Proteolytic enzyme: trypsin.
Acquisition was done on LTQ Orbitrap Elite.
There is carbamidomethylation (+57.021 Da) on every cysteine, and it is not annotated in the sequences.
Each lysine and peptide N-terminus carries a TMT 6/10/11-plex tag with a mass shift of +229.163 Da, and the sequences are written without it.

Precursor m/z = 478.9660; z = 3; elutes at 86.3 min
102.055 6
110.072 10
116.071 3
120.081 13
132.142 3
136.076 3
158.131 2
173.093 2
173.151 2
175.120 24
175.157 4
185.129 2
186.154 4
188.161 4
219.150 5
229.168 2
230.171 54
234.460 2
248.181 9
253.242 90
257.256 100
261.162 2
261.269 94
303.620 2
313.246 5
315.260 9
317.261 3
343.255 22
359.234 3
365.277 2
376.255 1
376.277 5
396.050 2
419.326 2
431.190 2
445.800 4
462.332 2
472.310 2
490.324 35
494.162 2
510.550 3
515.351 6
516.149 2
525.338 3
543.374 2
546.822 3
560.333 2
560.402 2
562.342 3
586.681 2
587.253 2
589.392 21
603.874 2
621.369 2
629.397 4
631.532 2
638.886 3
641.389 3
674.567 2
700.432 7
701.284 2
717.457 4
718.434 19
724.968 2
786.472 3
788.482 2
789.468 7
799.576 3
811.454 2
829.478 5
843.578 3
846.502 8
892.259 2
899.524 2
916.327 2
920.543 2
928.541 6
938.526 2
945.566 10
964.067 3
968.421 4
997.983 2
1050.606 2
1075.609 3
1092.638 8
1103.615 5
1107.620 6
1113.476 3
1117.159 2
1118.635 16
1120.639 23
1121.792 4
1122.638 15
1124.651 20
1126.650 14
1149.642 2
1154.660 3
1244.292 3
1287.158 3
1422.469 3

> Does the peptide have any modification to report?
No modification to report.

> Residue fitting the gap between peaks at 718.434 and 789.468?
Peak-to-peak difference 71.034; matches alanine (A), residue mass 71.037.

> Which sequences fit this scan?
1) LFVEANKR - confident

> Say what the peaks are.
whole tag = 230.17, b2+ = 490.32, y1+ = 175.12, b1+ = 343.26, b3+ = 589.39, b4+ = 718.43, imm. F = 120.08, y6+ = 945.57, a1+ = 315.26, y7+ = 1092.64, y5+ = 846.50, b5+ = 789.47, y2-NH3+ = 515.35, y6-NH3+ = 928.54, imm. E = 102.06, y5-NH3+ = 829.48, y3-NH3+ = 629.40, y4+ = 717.46, y7++ = 546.82, y4++ = 359.23, y7-NH3+ = 1075.61, b2-H2O+ = 472.31, a2+ = 462.33